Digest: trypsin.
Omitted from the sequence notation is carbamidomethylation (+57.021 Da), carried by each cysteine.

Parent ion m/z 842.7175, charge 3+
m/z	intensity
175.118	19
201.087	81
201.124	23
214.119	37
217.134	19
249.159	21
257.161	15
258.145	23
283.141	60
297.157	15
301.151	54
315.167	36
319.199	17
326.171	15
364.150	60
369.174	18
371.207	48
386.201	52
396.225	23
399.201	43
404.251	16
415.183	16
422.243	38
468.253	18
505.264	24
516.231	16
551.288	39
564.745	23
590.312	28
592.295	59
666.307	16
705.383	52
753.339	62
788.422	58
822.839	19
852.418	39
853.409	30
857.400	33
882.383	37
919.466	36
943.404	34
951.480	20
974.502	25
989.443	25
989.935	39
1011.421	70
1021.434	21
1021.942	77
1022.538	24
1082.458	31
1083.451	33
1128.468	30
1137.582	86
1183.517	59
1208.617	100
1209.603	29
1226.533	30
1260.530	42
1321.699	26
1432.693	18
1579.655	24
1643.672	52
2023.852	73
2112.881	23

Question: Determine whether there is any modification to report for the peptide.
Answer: Modified: yes (oxidation on M13).

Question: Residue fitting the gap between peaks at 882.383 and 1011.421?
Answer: The interval measures 129.038 and matches glutamate (E), residue mass 129.043.

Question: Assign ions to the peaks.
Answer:
y18-H2O: 2023.85
y8: 1011.42
y6: 753.34
b3-H2O: 283.14
y10: 1183.52
b3: 301.15
y14: 1643.67
int(NSIA): 386.20
int(PGPF): 399.20
y4: 551.29
y3: 422.24
b2: 214.12
y7: 882.38
int(NSI): 315.17
y9: 1082.46
y18-CH4SO²⁺: 989.44
y2-NH3: 258.15
y19: 2112.88
b4-H2O: 396.23
y18²⁺: 1021.43
b5-NH3: 468.25
y5: 666.31
y2-H2O: 257.16
int(NSI-H2O): 297.16

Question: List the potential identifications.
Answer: VNSIAPGPFPSEM[+15.9949]TAEESDEFQK
How sure: very strong, 99%
Probable co-eluting peptide: AEISDVGNAVTDGADCVM[+15.9949]LSGETAK, charge 3, m/z 842.72; its peaks: b2 201.09, y3 319.20, y5 505.26, b5 516.23, y6 592.30, b9 857.40, y9 951.48, y11 1226.53